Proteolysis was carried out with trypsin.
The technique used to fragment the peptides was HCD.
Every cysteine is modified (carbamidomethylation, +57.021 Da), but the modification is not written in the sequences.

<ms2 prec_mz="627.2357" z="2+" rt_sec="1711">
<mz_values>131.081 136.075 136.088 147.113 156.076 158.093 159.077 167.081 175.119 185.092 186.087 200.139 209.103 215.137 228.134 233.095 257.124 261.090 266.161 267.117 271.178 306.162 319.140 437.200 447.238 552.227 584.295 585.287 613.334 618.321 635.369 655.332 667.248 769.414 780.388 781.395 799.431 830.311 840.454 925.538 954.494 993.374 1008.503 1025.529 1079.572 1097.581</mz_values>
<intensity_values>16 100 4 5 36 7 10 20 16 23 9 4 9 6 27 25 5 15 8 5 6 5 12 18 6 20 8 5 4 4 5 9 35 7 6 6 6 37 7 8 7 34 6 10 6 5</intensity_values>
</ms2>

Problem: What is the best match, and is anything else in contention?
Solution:
  EMYYDDMMR 99%

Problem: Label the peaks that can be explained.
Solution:
136.075 → imm(Y)
158.093 → y1-NH3
175.119 → y1
233.095 → a2
261.090 → b2
306.162 → y2
437.200 → y3
552.227 → y4
667.248 → y5
830.311 → y6
993.374 → y7

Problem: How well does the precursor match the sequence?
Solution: Theory gives m/z 627.2354; the error is then +0.5 ppm.

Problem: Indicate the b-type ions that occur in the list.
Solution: b2.

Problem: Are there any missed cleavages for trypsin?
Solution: Zero missed sites.

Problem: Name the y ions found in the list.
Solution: y1, y2, y3, y4, y5, y6 and y7.